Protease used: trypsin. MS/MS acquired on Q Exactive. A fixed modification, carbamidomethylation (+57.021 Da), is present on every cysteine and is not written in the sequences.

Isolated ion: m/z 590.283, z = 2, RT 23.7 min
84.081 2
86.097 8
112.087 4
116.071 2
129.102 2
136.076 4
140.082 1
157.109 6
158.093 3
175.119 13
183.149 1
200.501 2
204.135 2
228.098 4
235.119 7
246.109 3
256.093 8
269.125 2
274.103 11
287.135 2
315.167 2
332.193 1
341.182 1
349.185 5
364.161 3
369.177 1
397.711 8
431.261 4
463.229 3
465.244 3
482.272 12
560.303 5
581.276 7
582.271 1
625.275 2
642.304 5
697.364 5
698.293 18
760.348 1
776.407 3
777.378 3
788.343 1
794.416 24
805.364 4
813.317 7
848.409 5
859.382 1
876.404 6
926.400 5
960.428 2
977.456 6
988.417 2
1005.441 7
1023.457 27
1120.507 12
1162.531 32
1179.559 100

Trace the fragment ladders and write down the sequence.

A precursor at m/z 590.283 with charge 2+ means a neutral mass of 1178.551 Da.

The y series goes from the C-terminus, and its starting value is water plus a proton (19.018):
y1 175.119: +156.101 = R
y? 698.293: +523.174 = a stretch that the mass alone does not identify
y? 813.317: +115.024 = D
y? 926.400: +113.083 = L/I
y? 1023.457: +97.057 = P
Step from the final y ion to the whole peptide (MH+): 156.10 = R

b series from the N-terminal end, starting value H+ (1.007):
b? 482.272: +481.265 = a stretch that the mass alone does not identify
b? 642.304: +160.032 = C(+57.02)
b? 805.364: +163.060 = Y
b? 876.404: +71.040 = A
b? 1005.441: +129.037 = E
Gap from the last b ion to MH+ - H2O: 156.11 = R

It matches RPIDCYAER, which is 1178.550 Da by calculation. The steps do not tell L from I, so the letters chosen there are not shown by the ladders.

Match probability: 99%
Labelled peaks: precursor = 1179.56, y8 = 1023.46, y5 = 698.29, y1 = 175.12, b4 = 482.27, imm(L/I) = 86.10, y6 = 813.32, b8 = 1005.44, precursor-18^2 = 581.28, b7 = 876.40, a8 = 977.46, y1-18 = 157.11, a7 = 848.41, y7 = 926.40, b5 = 642.30, imm(R-17) = 112.09, b6 = 805.36, imm(Y) = 136.08, b4-17 = 465.24, y1-17 = 158.09, b5-17 = 625.28, b8-17 = 988.42, y2-17 = 287.14, b6-17 = 788.34, b7-17 = 859.38
Probable co-eluting peptide: DGTIPHEVQGK, charge 2, m/z 590.80; its peaks: y2 = 204.14, b3 = 274.10, y3 = 332.19, y4 = 431.26, y5 = 560.30, y6 = 697.36, y7 = 794.42